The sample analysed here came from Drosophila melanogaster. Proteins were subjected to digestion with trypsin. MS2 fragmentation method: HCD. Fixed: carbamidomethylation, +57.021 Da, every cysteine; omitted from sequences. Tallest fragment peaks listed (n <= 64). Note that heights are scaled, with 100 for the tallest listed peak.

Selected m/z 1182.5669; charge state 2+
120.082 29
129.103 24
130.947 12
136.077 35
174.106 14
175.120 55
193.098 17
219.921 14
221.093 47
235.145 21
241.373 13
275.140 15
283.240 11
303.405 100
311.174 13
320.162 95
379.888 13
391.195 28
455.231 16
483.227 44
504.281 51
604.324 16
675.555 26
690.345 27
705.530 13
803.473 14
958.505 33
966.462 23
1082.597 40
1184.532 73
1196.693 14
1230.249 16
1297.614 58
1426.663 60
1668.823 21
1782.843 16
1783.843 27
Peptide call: GYVYVNNKELSMEFADITDR - 99%
Modifications: none; Error: +3.8 ppm; Matched intensity: 61%; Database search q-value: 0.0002; Taxon: Drosophila melanogaster
Marked peaks: 175.120 [y1], 391.195 [y3], 504.281 [y4], 690.345 [y6], 966.462 [y8], 1184.532 [y10], 1297.614 [y11], 1426.663 [y12], 1782.843 [y15], 221.093 [b2], 320.162 [b3], 483.227 [b4], 193.098 [a2], 455.231 [a4], 120.082 [imm F], 136.077 [imm Y], 1783.843 [y15 isotope]